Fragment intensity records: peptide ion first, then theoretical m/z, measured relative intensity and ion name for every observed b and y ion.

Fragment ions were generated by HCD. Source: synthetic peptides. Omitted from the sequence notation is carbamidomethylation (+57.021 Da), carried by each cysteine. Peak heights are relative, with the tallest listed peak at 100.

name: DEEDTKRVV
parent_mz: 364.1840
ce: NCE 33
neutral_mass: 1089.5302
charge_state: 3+
x: [118.0863,217.1547,245.0768,251.1790,301.7029,359.2163,373.2558,501.3507,602.3984,717.4254]
height: [17.2,5.0,25.3,11.0,100.0,22.9,63.4,68.5,33.7,24.1]
assignment: ["y1","y2","b2","y4²⁺","y5²⁺","y6²⁺","y3","y4","y5","y6"]

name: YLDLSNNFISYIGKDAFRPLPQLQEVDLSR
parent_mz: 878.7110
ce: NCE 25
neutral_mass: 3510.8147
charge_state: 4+
x: [175.1190,277.1547,375.2350,392.1816,490.2620,505.2657,589.3304,592.2977,592.8171,690.3761,706.6934,718.3730,728.0708,782.4252,811.4359,846.4316,849.1306,849.4703,884.9888,898.1534,907.9516,936.1677,942.5023,974.1821,975.1711,1003.1927,1006.5498,1035.0605,1040.8875,1059.5364,1079.2297,1091.6025,1116.9244,1167.5681,1173.1343,1216.6503,1273.1923,1346.7264]
height: [5.2,45.9,10.9,63.3,4.1,5.4,3.8,4.1,3.0,3.0,4.0,4.9,2.3,2.0,8.5,5.4,5.0,13.0,8.9,3.8,2.0,9.6,8.5,18.4,16.4,60.2,4.5,17.6,20.7,7.5,100.0,12.5,8.7,3.0,6.0,24.4,12.1,3.0]
assignment: ["y1","b2","y3","b3","y4","b4","y5","b5","y10²⁺","y18³⁺","b18³⁺","y6","y19³⁺","y20³⁺","y21³⁺","y7","y22³⁺","y14²⁺","y15²⁺","y23³⁺","b16²⁺","y24³⁺","y16²⁺","y25³⁺","b25³⁺","y26³⁺","y17²⁺","y18²⁺","y27³⁺","b18²⁺","y28³⁺","y19²⁺","y29³⁺","b10","y20²⁺","y21²⁺","y22²⁺","y23²⁺"]

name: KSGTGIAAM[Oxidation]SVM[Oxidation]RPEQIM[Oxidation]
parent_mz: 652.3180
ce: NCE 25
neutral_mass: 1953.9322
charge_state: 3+
x: [166.0532,216.1343,279.1373,308.1767,343.6952,407.1959,417.2129,460.7289,510.2632,518.2517,544.3090,615.3461,633.2913,635.2855,661.8314,686.3832,774.8791,789.3923,833.4186,838.9084,895.4504,920.4506,936.4277,1019.5190,1035.4962,1122.5282]
height: [100.0,1.2,31.0,1.4,3.0,3.3,4.5,3.3,2.8,1.7,5.4,6.8,5.6,2.8,13.9,11.9,21.4,5.0,4.6,78.2,75.3,4.5,16.2,1.8,1.5,4.5]
assignment: ["y1","b2","y2","b7²⁺","b8²⁺","y3","b9²⁺","b10²⁺","b11²⁺","y8²⁺","b6","b7","y5","y10²⁺","b13²⁺","b8","b15²⁺","y6","b9","b16²⁺","b17²⁺","b10","y7","b11","y8","y9"]

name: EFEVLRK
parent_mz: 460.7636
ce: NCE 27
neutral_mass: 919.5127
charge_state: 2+
x: [147.1128,258.1868,277.1183,303.2139,322.7081,387.7109,396.2423,406.1609,416.2980,505.2293,515.3664,644.4090,774.4145,791.4774]
height: [9.6,6.5,19.3,21.8,13.5,0.2,35.1,8.3,67.0,1.1,71.2,100.0,9.8,6.9]
assignment: ["y1","y4²⁺","b2","y2","y5²⁺","b6²⁺","y6²⁺","b3","y3","b4","y4","y5","b6","y6"]

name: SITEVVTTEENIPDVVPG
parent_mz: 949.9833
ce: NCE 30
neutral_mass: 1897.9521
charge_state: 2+
x: [173.0921,201.1234,272.1605,431.2137,530.2820,583.3086,629.3505,730.3981,1089.5310,1203.5740,1316.6580]
height: [100.0,1.9,7.3,5.8,9.5,3.2,6.0,3.1,3.0,3.4,12.1]
assignment: ["y2","b2","y3","b4","b5","y6","b6","b7","b10","b11","b12"]

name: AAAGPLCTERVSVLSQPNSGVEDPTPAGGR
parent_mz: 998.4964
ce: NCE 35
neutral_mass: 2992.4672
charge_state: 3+
x: [143.0815,175.1190,229.1295,232.1404,271.1401,289.1619,457.2518,607.3033,655.3522,677.3233,770.3792,899.4218,998.4902,998.4995,1027.4989,1055.5116,1126.5669,1126.5674,1142.5437,1213.5994,1256.5865,1312.6678,1313.6481,1353.6393,1640.8424]
height: [8.5,9.3,1.7,2.5,3.7,2.2,16.6,2.5,100.0,2.8,5.3,9.6,6.1,6.1,2.6,5.7,1.7,1.7,7.6,3.4,2.5,2.8,2.4,12.6,4.0]
assignment: ["b2","y1","y5²⁺","y2","b4","y3","y5","b12²⁺","y7","y14²⁺","y8","y9","y10","b20²⁺","b10","y11","y22²⁺","b11","y12","b12","y13","b13","y25²⁺","y14","b16"]

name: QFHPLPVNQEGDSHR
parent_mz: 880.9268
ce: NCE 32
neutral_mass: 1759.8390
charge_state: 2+
x: [175.1190,276.1343,312.1779,399.2099,413.1932,510.2459,569.7654,571.2583,623.3300,626.3074,674.8339,700.3009,743.3633,828.3595,942.4024,1041.4708,1138.5236,1190.5953,1251.6077,1348.6604,1362.6437,1485.7194]
height: [12.0,1.9,3.0,32.0,59.7,1.3,17.2,8.0,4.2,3.1,8.1,3.6,21.9,4.1,8.4,2.1,59.9,1.2,9.2,100.0,1.2,2.8]
assignment: ["y1","b2","y2","y3","b3","b4","y10²⁺","y5","b5","y11²⁺","y12²⁺","y6","y13²⁺","y7","y8","y9","y10","b10","y11","y12","b12","y13"]

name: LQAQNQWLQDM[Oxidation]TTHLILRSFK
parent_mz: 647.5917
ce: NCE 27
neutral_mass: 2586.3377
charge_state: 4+
x: [147.1128,242.1499,313.1870,441.2456,535.9521,555.2885,573.6468,608.3641,635.6732,650.3984,681.8818,683.3471,716.3737,739.3952,782.7390,803.4245,814.4180,859.9666,869.4265,953.0062,1074.0570]
height: [4.0,29.2,6.2,9.0,4.7,7.6,14.5,5.1,7.0,5.5,4.5,34.9,3.2,39.2,15.6,100.0,3.3,72.6,14.3,25.2,5.8]
assignment: ["y1","b2","b3","b4","y13³⁺","b5","y14³⁺","y10²⁺","y15³⁺","y5","y11²⁺","b6","y17³⁺","y12²⁺","y19³⁺","y13²⁺","b20³⁺","y14²⁺","b7","y15²⁺","y17²⁺"]

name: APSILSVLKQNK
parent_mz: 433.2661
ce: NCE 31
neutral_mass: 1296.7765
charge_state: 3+
x: [147.1128,169.0972,195.1108,256.1292,259.1583,261.1557,315.7003,365.2345,369.2133,389.2143,408.7505,465.2926,482.2973,517.3093,521.8346,565.3506,613.8770,630.3933,668.3978,729.4617,816.4938,929.5778,1042.6619,1129.6940]
height: [13.7,26.4,0.9,4.1,2.6,13.6,11.0,9.1,4.2,23.3,28.7,69.5,13.2,45.6,25.3,100.0,19.2,46.2,1.2,18.5,58.6,37.6,2.8,2.9]
assignment: ["y1","b2","y3²⁺","b3","y4²⁺","y2","y5²⁺","y6²⁺","b4","y3","y7²⁺","y8²⁺","b5","y4","y9²⁺","y10²⁺","y11²⁺","y5","b7","y6","y7","y8","y9","y10"]

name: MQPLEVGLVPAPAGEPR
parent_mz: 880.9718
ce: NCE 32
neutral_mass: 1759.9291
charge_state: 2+
x: [175.1190,260.1064,272.1717,357.1591,401.2143,458.2358,470.2432,529.2729,599.2858,626.3256,697.3628,698.3542,751.4223,755.3756,794.4155,868.4597,893.4839,967.5281,1006.5680,1063.5895,1064.5809,1162.6578,1291.7004,1404.7845,1501.8373]
height: [1.2,18.9,18.8,2.4,0.9,1.9,1.9,1.6,4.1,6.4,2.2,3.5,2.3,1.5,100.0,3.1,23.2,2.0,8.7,45.1,23.4,21.3,11.0,2.6,16.6]
assignment: ["y1","b2","y2","b3","y3","y4","b4","y5","b5","y6","y7","b6","y15²⁺","b7","y8","b8","y9","b9","y10","y11","b10","y12","y13","y14","y15"]

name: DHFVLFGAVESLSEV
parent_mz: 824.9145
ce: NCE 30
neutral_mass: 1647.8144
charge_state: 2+
x: [118.0863,253.0931,334.1609,400.1616,444.2242,493.7584,499.2299,558.2797,612.3140,701.8537,759.3824,816.4039,887.4410,986.5094,1115.5520,1202.5841]
height: [16.5,18.2,15.7,33.7,25.6,27.2,42.8,14.0,46.0,14.0,39.8,38.1,100.0,45.3,35.7,20.7]
assignment: ["y1","b2","y3","b3","b8²⁺","b9²⁺","b4","b10²⁺","b5","b13²⁺","b6","b7","b8","b9","b10","b11"]